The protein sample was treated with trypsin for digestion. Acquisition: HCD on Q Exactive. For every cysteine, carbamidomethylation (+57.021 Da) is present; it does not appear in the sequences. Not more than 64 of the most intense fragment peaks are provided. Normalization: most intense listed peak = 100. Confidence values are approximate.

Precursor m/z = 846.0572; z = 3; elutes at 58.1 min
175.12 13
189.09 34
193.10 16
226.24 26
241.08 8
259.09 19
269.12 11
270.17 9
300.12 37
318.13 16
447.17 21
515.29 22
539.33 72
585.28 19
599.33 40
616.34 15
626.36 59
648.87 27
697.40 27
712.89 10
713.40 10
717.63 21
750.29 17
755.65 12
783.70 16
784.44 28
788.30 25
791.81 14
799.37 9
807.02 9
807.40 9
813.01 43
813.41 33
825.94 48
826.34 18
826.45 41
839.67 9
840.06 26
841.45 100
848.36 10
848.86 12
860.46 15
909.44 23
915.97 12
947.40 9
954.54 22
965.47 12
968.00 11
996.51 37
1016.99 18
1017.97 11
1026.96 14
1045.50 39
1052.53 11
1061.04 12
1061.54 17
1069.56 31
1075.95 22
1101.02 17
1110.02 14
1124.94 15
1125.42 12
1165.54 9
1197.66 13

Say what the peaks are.
| m/z | ion |
|---|---|
| 175.12 | y1 |
| 189.09 | b2 |
| 241.08 | int. EE-H2O |
| 259.09 | int. EE |
| 270.17 | y5 2+ |
| 300.12 | b3-H2O |
| 318.13 | b3 |
| 447.17 | b4 |
| 539.33 | y5 |
| 599.33 | y12 2+ |
| 626.36 | y6 |
| 648.87 | y13 2+ |
| 697.40 | y7 |
| 712.89 | y14 2+ |
| 713.40 | y14 2+ isotope |
| 784.44 | y8 |
| 788.30 | b8-H3PO4 |
| 791.81 | b14 2+ |
| 799.37 | b15-H3PO4 2+ |
| 825.94 | y16 2+ |
| 840.06 | precursor-H2O 3+ |
| 841.45 | y9 |
| 848.36 | b15 2+ |
| 848.86 | b15 2+ isotope |
| 860.46 | y17-H3PO4 2+ |
| 909.44 | y17 2+ |
| 947.40 | b18-NH3 2+ |
| 954.54 | y10 |
| 968.00 | y19-H3PO4 2+ |
| 996.51 | y20-H3PO4 2+ |
| 1016.99 | y19 2+ |
| 1045.50 | y20 2+ |
| 1061.04 | y21-H3PO4 2+ |
| 1061.54 | y21-H3PO4 2+ isotope |
| 1069.56 | y11 |
| 1101.02 | y21-H2O 2+ |
| 1110.02 | y21 2+ |
| 1165.54 | y22-H2O 2+ |
| 1197.66 | y12 |

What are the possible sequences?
{"TSEEGSQS[Phospho]PEQVKDLGSASPPVAR": "99%"}